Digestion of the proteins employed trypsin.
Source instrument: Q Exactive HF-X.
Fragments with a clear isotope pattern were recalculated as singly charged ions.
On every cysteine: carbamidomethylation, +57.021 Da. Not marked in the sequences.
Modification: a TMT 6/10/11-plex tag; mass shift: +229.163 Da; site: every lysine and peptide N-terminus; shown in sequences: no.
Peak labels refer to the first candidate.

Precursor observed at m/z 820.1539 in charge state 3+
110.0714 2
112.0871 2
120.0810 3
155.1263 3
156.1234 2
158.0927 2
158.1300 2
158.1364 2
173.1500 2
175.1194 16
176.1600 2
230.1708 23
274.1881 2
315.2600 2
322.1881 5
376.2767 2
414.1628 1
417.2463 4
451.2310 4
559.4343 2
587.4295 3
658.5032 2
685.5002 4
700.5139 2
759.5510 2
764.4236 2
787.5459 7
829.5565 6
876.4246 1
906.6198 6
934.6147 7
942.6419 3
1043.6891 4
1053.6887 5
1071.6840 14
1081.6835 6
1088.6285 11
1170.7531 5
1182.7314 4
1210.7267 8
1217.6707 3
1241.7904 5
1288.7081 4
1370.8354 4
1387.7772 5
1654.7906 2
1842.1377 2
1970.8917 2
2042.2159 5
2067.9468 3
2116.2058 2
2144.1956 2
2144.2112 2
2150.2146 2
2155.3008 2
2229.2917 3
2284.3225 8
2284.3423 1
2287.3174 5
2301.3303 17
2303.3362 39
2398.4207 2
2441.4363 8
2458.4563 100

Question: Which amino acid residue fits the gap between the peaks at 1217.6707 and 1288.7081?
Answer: Observed difference: 71.0374. Matching residue: alanine (A). Residue mass: 71.0371.

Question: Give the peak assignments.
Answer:
y1 +R	175.1194
y3 +LE	417.2463
y8	1088.6285
y9 +E	1217.6707
y10 +A	1288.7081
y11 +V	1387.7772
y15	2116.2058
b2 +LK	700.5139
b3 +E	829.5565
b4 +L	942.6419
b5 +E	1071.6840
b6 +V	1170.7531
b7 +A	1241.7904
b8 +E	1370.8354
b11 +GGK	1842.1377
b13 +AE	2042.2159
b14 +L	2155.3008
b15 +E	2284.3423
y1-NH3	158.0927
a1	315.2600
a5	1043.6891
parent	2458.4563
immonium R-NH3	112.0871
cleaved tag	230.1708

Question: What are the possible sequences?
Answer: LKELEVAEGGKAELER
Estimated confidence: 99%

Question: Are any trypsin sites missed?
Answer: It contains 2, located after K2 and K11.

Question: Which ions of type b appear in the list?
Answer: b2, b3, b4, b5, b6, b7, b8, b11, b13, b14 and b15.

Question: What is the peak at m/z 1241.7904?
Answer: m/z 1241.7904: b7, the first 7 residues (LKELEVA), charge 1+.